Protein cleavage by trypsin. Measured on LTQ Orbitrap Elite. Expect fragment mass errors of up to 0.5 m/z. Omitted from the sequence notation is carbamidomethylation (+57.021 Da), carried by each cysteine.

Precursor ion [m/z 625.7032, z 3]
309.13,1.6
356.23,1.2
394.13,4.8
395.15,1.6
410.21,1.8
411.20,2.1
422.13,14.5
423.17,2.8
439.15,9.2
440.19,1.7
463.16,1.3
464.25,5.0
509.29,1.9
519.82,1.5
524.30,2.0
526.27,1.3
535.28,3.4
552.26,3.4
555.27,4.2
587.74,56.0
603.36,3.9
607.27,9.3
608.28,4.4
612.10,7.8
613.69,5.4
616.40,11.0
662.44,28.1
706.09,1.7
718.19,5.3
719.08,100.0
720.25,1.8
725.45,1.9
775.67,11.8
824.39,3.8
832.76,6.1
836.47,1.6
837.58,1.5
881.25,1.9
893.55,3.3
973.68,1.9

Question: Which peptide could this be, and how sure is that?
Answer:
- GGPNIITLADIVK[Label:2H(4)]DPVSR[Label:13C(6)] | confident

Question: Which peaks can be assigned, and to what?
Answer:
b5-17	422.13
b5-17 iso1	423.17
b5	439.15
b5 iso1	440.19
y4	464.25
b6-17	535.28
b6	552.26
y16^3+	587.74
y11^2+	612.10
y12^2+	662.44
y13^2+	719.08
y14^2+	775.67
y15^2+	832.76